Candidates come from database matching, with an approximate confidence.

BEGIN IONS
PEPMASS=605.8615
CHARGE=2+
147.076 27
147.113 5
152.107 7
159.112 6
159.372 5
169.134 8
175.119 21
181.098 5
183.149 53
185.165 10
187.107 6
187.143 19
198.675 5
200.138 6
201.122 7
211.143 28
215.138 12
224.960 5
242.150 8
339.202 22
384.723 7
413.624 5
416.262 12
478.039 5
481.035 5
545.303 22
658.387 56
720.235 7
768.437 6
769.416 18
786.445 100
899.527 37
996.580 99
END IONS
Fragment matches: y1 = 175.119, y3 = 416.262, y4 = 545.303, y5 = 658.387, y6 = 786.445, y7 = 899.527, y8 = 996.580, b2 = 215.138, y6-H2O = 768.437, y6-NH3 = 769.416, y6-H2O++ = 384.723, a2 = 187.143, internal PL-CO = 183.149, internal PL = 211.143, internal LQ = 242.150, internal PLQ = 339.202
Sequences that fit: {"LTPLQLEIQR": "99%"}
PTMs: none
Elemental formula: C54H95N15O16
Theoretical neutral mass: 1209.7081 Da
Mass error: +0.3 ppm
Explained intensity: 81%
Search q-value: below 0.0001

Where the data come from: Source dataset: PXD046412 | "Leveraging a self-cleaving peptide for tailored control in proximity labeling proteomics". Sample source (organism): Homo sapiens. The sample: material: cells; extract: streptavidin pull-down of biotinylated proteins. Proteins were subjected to digestion with trypsin. Instrument used: Q Exactive HF. Fragment m/z values are singly charged equivalents where a charge could be assigned, and as recorded otherwise.